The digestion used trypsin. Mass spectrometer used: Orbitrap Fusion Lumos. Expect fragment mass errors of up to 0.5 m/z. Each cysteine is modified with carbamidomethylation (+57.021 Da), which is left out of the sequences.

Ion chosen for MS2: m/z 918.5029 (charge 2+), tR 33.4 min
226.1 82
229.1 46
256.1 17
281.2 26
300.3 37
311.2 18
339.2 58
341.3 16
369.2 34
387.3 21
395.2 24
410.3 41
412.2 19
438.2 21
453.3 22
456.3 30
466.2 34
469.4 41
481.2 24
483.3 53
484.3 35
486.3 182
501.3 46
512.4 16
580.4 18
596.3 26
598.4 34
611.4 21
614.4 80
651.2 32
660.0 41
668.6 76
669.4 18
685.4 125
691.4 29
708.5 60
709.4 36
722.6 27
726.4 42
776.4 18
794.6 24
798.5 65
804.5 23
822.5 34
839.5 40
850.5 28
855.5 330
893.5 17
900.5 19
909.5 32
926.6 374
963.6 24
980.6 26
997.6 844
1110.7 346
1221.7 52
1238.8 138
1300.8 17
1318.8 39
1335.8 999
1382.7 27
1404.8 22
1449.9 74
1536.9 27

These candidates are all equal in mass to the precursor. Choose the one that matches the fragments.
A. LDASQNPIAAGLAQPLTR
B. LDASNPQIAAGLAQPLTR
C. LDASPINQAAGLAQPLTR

Best fit: B

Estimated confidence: confident, 99%
Fragment ions:
b2+ 229.1
b3+ 300.3
b4-H2O+ 369.2
b4+ 387.3
y4-NH3+ 469.4
b5-H2O+ 483.3
y4+ 486.3
b5+ 501.3
b6-H2O+ 580.4
y5-H2O+ 596.3
b6+ 598.4
y5+ 614.4
y6+ 685.4
b7-H2O+ 708.5
b7+ 726.4
y7+ 798.5
y16++ 804.5
b8-NH3+ 822.5
b8+ 839.5
y8+ 855.5
b9-NH3+ 893.5
y9+ 926.6
b10-H2O+ 963.6
y10-NH3+ 980.6
y10+ 997.6
y11+ 1110.7
y12-NH3+ 1221.7
y12+ 1238.8
y13-NH3+ 1318.8
y13+ 1335.8
y14+ 1449.9
y15+ 1536.9